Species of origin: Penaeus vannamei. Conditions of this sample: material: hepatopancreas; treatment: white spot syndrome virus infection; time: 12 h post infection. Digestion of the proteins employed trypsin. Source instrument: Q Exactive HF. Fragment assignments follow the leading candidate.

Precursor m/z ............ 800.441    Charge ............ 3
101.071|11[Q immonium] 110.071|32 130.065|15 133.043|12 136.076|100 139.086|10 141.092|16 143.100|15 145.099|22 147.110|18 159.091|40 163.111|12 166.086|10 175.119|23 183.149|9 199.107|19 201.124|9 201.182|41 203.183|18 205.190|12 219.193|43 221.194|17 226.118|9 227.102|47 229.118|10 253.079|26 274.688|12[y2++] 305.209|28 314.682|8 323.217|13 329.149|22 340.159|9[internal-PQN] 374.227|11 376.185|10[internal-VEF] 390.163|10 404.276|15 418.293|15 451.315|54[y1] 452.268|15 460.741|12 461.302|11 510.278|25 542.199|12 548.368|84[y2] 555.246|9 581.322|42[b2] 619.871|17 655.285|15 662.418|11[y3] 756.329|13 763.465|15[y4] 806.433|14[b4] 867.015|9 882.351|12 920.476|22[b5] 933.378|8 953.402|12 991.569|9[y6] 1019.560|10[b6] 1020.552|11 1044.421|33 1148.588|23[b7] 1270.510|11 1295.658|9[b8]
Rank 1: [iTRAQ8plex]-FEPQNVEFLDITNPK[iTRAQ8plex]
P(correct): 99%
Cleavages seen: 11 of 14 | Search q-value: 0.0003 | Order taken from the database: F1-E2, P3-Q4, D10-I11